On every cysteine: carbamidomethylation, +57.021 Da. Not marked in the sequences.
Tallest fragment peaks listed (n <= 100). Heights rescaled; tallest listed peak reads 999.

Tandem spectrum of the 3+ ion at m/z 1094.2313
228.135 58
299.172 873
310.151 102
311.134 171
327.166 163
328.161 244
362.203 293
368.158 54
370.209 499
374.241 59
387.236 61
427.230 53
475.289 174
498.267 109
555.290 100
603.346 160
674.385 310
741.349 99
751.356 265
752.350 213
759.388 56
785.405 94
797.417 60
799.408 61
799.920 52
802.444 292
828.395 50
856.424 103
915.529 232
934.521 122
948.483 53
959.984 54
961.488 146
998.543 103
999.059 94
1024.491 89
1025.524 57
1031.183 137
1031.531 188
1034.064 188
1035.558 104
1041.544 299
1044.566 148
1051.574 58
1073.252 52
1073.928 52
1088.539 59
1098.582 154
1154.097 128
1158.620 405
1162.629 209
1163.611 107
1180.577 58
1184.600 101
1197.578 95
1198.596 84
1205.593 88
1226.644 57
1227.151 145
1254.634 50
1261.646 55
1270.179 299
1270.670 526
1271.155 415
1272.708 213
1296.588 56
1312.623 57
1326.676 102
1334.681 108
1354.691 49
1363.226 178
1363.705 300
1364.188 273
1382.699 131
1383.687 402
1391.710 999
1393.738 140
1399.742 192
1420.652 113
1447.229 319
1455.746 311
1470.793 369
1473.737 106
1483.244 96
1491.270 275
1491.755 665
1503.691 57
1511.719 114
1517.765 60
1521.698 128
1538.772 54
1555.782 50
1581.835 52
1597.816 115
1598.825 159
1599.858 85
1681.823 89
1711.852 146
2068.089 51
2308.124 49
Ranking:
1. AVQAQGGESQQEAQRLQAQLNELQAQLSQK as its M+1 isotope: very likely
Modified residues: none | Share of listed intensity explained: 56% | Protein's organism: Homo sapiens | Precursor neutral mass: 3279.672 Da (M+1 peak) | Order taken from the database: A1-Q3, R15-L16, Q19-L20, S28-K30
Assignments:
1391.710	y25^2+
299.172	b3
1270.670	y22^2+ isotope
370.209	b4
1158.620	y10
1470.793	y13
1447.229	y26-NH3^2+
1455.746	y26^2+
674.385	y6
1270.179	y22^2+
362.203	y3
802.444	y7
1491.270	y27^2+
328.161	internal-QAQ
915.529	y8
1162.629	y20^2+
1399.742	y12
1034.064	y18^2+
475.289	y4
603.346	y5
1598.825	y14
1098.582	y19^2+
1044.566	y9
1227.151	y21^2+ isotope
1382.699	y25-H2O^2+
1154.097	y20-NH3^2+
934.521	y16^2+
498.267	b5
1334.681	y23^2+
998.543	y17^2+
555.290	b6
741.349	b8
785.405	y7-NH3
1681.823	b16
228.135	internal-VQ
1226.644	y21^2+
1261.646	y22-NH3^2+
427.230	internal-VQAQ
799.920	y14^2+
1581.835	y14-NH3
828.395	b9
1354.691	y24-NH3^2+

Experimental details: Origin (species): Homo sapiens. Conditions of this sample: strain: U2OS; treatment: untreated; time: 0 h; extract: His10-SUMO-2 conjugate purification (denaturing). Digested with trypsin. For these spectra the fragmentation method was HCD.